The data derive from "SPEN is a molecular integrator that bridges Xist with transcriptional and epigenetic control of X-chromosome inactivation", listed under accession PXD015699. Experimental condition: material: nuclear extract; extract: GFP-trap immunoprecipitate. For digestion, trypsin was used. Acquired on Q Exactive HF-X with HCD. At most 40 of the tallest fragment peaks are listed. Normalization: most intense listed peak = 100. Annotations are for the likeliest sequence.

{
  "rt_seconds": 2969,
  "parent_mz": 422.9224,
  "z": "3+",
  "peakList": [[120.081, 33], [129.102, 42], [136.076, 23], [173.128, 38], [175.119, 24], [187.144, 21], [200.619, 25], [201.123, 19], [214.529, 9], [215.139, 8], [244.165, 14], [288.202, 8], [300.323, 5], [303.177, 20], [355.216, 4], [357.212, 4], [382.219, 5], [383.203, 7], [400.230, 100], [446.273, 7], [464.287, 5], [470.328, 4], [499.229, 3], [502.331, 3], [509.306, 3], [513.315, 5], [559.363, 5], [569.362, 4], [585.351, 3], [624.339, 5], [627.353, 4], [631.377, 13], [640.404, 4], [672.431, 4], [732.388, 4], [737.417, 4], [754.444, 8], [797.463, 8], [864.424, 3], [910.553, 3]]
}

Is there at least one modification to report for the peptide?
No reportable modification.

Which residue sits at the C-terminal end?
Arginine [R].

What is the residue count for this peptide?
12 residues long.

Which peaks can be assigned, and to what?
175.119 y(1)
200.619 y(4)++
201.123 a(2)
303.177 y(3)
357.212 b(3)
382.219 y(4)-H2O
383.203 y(4)-NH3
400.230 y(4)
509.306 b(5)-H2O
513.315 y(5)
627.353 y(6)
640.404 b(6)
737.417 b(7)-NH3
754.444 b(7)
797.463 y(8)
910.553 y(9)

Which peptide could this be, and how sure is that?
1. LDKIGLNLPAGR, probability 0.99

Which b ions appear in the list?
b3, b6 and b7.

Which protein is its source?
Transcription factor AP-2-alpha (Tfap2a, P34056), residues 269 to 280; number of other genes with the same peptide: 1.

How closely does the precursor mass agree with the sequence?
By calculation the m/z is 422.9225, which means an error of -0.2 ppm.

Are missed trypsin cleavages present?
1 missed: after K3.